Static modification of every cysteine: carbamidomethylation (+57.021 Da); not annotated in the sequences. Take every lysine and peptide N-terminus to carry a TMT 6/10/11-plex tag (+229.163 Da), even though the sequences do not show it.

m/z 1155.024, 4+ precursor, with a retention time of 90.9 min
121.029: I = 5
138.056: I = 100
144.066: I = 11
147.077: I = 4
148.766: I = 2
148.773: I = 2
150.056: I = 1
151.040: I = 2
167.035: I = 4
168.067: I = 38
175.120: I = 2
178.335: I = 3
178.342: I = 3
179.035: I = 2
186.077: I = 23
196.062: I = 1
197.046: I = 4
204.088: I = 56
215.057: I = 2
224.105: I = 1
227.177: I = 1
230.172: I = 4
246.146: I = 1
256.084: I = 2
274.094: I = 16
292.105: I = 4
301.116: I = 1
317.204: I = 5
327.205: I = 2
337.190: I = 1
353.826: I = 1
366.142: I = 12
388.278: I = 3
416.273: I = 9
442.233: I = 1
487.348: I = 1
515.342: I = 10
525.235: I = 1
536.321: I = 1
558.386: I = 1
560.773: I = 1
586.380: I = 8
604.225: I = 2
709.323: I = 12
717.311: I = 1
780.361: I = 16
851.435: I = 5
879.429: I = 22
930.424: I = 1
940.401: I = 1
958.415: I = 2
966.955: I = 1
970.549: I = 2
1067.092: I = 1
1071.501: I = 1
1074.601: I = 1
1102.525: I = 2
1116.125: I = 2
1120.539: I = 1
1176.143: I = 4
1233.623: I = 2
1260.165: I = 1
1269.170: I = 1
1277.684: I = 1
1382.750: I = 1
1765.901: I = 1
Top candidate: SVVAPATDGGLNLTSTFLR plus an N-glycan near 2467 Da; its composition is open, taking the precursor as the M+2 isotope peak
ID confidence: strong
Neutral mass: 4616.067 Da
Fragment ions: 138.056 is HexNAc fragment, 144.066 is HexNAc fragment, 168.067 is HexNAc-2H2O, 175.120 is y1, 186.077 is HexNAc-H2O, 204.088 is HexNAc, 230.172 is cleaved tag, 317.204 is b1, 366.142 is HexHexNAc, 388.278 is a2, 416.273 is b2, 487.348 is a3, 515.342 is b3, 536.321 is y4, 558.386 is a4, 586.380 is b4, 970.549 is b8, 1074.601 is Y0^2, 1176.143 is Y1^2, 1277.684 is Y2^2

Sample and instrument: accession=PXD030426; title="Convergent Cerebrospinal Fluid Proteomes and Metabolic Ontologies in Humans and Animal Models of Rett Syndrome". The study's record names Homo sapiens and Rattus norvegicus. Protease used: trypsin. The measurements used Orbitrap Fusion Lumos as the mass spectrometer and HCD for fragmentation.